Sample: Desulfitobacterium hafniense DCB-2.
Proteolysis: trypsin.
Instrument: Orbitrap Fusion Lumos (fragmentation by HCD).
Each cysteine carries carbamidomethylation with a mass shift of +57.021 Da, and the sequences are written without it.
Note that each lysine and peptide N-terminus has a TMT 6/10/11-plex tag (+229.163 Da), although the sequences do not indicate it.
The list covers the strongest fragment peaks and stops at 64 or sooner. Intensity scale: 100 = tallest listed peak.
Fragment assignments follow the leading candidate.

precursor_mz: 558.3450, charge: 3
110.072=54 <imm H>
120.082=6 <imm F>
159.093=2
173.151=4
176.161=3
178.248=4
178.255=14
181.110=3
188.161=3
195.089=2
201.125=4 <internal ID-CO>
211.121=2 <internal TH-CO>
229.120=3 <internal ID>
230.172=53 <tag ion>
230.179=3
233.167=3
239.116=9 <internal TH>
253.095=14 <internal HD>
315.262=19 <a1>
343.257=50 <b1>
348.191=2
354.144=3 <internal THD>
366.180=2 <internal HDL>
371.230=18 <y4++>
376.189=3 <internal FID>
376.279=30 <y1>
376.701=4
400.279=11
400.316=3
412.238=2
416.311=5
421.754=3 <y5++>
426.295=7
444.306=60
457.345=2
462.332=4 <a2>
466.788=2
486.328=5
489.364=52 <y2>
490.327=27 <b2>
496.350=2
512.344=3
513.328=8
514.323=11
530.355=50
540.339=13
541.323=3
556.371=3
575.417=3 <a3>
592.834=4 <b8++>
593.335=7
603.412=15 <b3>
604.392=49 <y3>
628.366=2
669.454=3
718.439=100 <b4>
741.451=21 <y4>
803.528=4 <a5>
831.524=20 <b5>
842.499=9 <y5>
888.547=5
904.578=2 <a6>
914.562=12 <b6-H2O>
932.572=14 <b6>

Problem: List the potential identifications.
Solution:
1. LFIDITHDLK - 0.99

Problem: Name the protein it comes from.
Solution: Pyruvate phosphate dikinase PEP/pyruvate-binding (Dhaf_3294, B8G2G2), residues 333 to 342.